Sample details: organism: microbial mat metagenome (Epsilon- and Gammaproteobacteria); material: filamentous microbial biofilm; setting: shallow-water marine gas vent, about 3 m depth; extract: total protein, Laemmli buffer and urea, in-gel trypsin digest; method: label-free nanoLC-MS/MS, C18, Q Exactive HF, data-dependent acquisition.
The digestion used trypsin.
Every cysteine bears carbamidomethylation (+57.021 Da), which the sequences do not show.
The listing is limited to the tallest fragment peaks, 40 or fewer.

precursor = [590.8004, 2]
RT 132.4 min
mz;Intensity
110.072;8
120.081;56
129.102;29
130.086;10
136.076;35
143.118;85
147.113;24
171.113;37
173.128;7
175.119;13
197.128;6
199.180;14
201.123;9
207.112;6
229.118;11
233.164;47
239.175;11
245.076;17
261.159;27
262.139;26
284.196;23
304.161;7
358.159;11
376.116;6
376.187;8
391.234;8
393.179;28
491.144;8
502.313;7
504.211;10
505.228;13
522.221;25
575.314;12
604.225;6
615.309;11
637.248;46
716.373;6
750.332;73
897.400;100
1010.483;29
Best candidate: GIIFIDEMDK - very strong
Molecular formula: C53H85N11O17S
Calculated monoisotopic mass: 1179.5846 Da
Error: +1.4 ppm
Intensity explained: 83%
Order taken from the database: G1-I2
Peak annotations:
y7	897.40
a2	143.12
y6	750.33
immonium F	120.08
IF-CO internal	233.16
y5	637.25
b2	171.11
y8	1010.48
y1-H2O	129.10
y3	393.18
IF internal	261.16
y2	262.14
y4	522.22
y1	147.11
b3	284.20
DE internal	245.08
FIDE internal	505.23
ID internal	229.12
IDE internal	358.16
y1-NH3	130.09
y4-H2O	504.21
ID-CO internal	201.12
DEMD internal	491.14
FID internal	376.19
DEM internal	376.12